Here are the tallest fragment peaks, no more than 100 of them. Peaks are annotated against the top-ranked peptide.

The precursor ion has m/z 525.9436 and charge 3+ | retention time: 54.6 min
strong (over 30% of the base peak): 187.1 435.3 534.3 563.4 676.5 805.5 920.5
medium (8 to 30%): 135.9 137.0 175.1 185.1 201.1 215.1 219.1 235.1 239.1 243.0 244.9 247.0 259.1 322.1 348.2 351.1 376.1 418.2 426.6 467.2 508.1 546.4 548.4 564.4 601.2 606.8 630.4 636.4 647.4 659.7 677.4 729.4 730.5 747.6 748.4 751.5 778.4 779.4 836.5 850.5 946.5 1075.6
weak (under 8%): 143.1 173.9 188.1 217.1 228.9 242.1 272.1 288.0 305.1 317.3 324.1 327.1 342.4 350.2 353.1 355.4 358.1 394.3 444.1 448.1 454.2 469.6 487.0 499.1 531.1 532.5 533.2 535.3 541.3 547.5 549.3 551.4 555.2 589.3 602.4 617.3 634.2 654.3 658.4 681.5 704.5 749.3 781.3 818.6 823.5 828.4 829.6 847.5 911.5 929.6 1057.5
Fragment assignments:
185.1	y1
348.2	y2
534.3	y3
647.4	y4
748.4	y5
847.5	y6
946.5	y7
1075.6	y8
606.8	y9^2
729.4	b6
828.4	b7
911.5	b8-H2O
235.1	a2
630.4	b5 or y4-NH3
535.3	y3 13C
730.5	b6 13C
749.3	y5 13C
Sequence: VYTHEVVTLWYR(+10.01), very high, 99%
Elemental formula: C69[13C]6H108N14[15N]4O19
Calculated mass: 1574.8121 Da
Mass error: -2.0 ppm
Share of listed intensity explained: 23%
Bonds covered: 9 of 11
Organism: Homo sapiens
Precursor neutral mass: 1574.809 Da
Order not shown by the fragments: V1-T3

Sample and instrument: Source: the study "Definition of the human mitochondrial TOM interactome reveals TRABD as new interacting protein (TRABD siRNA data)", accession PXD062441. The sample derives from Homo sapiens. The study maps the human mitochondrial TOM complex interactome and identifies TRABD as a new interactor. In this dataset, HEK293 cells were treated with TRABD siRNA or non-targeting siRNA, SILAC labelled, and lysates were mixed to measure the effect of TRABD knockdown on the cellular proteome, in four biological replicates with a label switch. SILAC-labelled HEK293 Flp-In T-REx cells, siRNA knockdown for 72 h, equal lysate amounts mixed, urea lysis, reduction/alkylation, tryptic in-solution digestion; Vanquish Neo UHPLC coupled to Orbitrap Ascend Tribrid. Conditions of this sample: strain: HEK293 Flp-In T-REx; material: whole cell lysate; medium: SILAC DMEM high glucose with 10% dialyzed FBS; time: 72 h after siRNA transfection; silac mix: TRABD siRNA versus non-targeting siRNA. The proteins were cleaved with trypsin. The measurements used Orbitrap Ascend as the mass spectrometer and HCD for fragmentation. Expect fragment mass errors of up to 0.5 m/z.